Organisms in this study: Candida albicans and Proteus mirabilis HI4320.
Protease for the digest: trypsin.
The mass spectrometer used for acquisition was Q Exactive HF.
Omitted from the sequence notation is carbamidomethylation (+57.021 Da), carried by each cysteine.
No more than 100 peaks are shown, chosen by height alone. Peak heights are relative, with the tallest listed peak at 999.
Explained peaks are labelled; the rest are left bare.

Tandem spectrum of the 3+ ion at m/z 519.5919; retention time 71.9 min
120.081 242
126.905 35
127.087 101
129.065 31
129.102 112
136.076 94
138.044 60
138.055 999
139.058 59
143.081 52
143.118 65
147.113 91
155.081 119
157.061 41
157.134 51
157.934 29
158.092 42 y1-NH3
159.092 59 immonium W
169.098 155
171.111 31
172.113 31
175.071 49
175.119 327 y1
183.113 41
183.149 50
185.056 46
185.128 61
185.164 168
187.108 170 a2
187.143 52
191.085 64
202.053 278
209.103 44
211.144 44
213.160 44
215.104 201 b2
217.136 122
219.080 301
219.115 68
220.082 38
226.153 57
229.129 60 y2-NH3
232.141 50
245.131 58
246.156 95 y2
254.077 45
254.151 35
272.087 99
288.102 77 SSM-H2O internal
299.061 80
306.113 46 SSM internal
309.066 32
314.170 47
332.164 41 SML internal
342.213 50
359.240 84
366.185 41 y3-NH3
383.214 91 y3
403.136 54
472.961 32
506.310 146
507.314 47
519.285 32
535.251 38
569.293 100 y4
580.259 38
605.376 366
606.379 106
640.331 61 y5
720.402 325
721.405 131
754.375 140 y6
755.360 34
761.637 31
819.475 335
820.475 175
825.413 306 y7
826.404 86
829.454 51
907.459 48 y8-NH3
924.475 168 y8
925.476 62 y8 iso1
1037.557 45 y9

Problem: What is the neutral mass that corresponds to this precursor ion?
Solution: From (m/z − 1.00728) × 3 we get 1555.754 Da.

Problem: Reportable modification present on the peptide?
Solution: No modification to report.

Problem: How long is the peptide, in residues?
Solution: 14 residues in total.

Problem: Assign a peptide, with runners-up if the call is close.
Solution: VDSSMLVANAWHAR
Match confidence: 0.99
Alternative assignments: none close

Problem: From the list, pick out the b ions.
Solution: b2.